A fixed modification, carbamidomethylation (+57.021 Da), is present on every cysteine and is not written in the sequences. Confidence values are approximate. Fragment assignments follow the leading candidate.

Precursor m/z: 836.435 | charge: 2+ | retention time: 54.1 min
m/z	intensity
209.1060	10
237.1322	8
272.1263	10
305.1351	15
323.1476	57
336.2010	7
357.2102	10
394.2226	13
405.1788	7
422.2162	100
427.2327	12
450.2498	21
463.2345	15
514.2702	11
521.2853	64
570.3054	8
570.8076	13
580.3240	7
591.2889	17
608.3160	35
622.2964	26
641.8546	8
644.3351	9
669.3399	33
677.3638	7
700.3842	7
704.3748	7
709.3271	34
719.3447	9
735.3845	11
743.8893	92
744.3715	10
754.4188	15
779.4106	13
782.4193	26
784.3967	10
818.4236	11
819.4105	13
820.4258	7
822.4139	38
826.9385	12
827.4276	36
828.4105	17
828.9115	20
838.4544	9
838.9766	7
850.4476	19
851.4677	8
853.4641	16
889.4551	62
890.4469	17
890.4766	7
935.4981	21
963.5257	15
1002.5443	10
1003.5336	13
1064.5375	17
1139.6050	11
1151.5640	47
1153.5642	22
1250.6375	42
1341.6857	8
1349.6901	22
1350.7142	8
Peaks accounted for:
- internal-AH, 209.1060
- b3-H2O, 305.1351
- b3, 323.1476
- a4, 394.2226
- b4, 422.2162
- y3, 450.2498
- b5, 521.2853
- a6, 580.3240
- b6-NH3, 591.2889
- b6, 608.3160
- y5, 622.2964
- y6, 709.3271
- b7-H2O, 719.3447
- y13-NH3++, 735.3845
- y13++, 743.8893
- y14++, 779.4106
- y7, 822.4139
- p-H2O++, 827.4276
- b8, 850.4476
- y8, 935.4981
- b9, 963.5257
- y9, 1064.5375
- y10, 1151.5640
- y11, 1250.6375
- y12, 1349.6901
Likeliest peptide: NAHVVSELLSGDFQR - very likely
Modifications: none | Chemical formula: C72H114N22O24 | Share of listed intensity explained: 60% | Backbone bonds with an ion: 11 of 14 | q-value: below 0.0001

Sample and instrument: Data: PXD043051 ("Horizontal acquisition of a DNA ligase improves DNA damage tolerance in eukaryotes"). organism=Adineta vaga. Conditions of this sample: material: whole animal soluble protein extract. The sample was digested using trypsin. MS used: timsTOF Pro.